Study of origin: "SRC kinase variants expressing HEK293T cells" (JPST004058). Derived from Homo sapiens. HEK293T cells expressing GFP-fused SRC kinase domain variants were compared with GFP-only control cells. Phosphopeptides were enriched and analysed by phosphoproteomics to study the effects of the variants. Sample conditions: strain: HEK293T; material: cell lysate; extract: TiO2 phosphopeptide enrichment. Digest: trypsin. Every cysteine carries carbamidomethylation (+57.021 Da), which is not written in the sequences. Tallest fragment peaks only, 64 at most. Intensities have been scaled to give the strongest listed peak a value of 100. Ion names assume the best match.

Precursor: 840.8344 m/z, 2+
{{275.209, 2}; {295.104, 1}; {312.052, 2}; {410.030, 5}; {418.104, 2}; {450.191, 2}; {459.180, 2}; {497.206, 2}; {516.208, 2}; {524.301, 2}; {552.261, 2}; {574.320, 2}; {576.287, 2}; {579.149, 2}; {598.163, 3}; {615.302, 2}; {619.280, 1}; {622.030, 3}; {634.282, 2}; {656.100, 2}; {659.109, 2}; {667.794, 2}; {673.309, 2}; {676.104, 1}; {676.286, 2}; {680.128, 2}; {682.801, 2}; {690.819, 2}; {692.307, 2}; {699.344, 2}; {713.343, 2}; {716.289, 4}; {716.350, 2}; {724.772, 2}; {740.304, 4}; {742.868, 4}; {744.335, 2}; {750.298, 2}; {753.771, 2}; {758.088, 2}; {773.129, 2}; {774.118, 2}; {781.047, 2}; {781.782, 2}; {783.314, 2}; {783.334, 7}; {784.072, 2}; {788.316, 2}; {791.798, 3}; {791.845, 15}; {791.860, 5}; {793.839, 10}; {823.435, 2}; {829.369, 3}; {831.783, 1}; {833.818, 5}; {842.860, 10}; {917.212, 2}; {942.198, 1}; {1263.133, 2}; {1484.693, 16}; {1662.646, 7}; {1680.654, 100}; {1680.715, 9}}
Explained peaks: 275.209 -> y2 +KK, 459.180 -> b4, 516.208 -> b5 +G, 716.289 -> b7 +EA, 829.369 -> b8 +L, 552.261 -> y4-18, 690.819 -> y12-98^2, 788.316 -> y13-18^2, 791.845 -> prec-98^2, 1680.654 -> prec
Proposed peptide: SDQQGEALDS[Phospho]S[Phospho]QKK
Match probability: 90%
Mods: phosphorylation on S10 and phosphorylation on S11
Monoisotopic mass: 1679.6441 Da
Share of listed intensity explained: 45%
Bonds covered: 5 of 13
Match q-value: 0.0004
From protein: Leucine-rich repeat flightless-interacting protein 1 (LRRFIP1, Q32MZ4)
Position in protein: 555-568
Order not shown by the fragments: S1-Q4, E6-A7, D9-Q12